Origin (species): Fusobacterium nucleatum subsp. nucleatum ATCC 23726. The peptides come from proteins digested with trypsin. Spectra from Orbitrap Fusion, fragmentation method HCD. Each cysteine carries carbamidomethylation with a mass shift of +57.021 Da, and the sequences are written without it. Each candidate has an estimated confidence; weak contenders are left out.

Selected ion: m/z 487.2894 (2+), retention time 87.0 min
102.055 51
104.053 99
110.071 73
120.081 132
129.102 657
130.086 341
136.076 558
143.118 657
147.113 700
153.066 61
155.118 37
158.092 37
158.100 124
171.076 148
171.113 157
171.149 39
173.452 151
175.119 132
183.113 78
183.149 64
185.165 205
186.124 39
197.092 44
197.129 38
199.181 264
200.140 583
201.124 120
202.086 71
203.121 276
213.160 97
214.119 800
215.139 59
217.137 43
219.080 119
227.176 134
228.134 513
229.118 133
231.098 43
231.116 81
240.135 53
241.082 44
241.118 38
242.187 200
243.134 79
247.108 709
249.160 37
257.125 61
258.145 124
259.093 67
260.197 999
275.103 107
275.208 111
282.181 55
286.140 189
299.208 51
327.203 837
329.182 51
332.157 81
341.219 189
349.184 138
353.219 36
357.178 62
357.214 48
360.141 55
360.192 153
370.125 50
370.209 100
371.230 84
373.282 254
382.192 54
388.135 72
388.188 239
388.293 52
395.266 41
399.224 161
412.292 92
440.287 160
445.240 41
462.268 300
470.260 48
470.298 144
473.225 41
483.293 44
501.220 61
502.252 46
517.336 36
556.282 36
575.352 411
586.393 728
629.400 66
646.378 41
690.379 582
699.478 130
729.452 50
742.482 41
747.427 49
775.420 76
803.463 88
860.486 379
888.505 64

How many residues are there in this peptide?
The peptide is 9 residues long.

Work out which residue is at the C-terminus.
It is arginine (R).

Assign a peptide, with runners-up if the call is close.
LGIDILSSR
Conf.: confident, 99%

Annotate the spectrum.
- y1, 175.119
- y3, 349.184
- y4, 462.268
- y5, 575.352
- y6, 690.379
- y7, 803.463
- y8, 860.486
- b2, 171.113
- b4, 399.224
- y1-NH3, 158.092
- y3-NH3, 332.157
- y4-NH3, 445.240
- a2, 143.118
- a4, 371.230

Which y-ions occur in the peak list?
y1, y3, y4, y5, y6, y7 and y8.

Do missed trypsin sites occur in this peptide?
Missed sites: 0.

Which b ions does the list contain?
b2 and b4.

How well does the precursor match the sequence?
Taking 487.2875 as the calculated m/z, the error equals +4.0 ppm.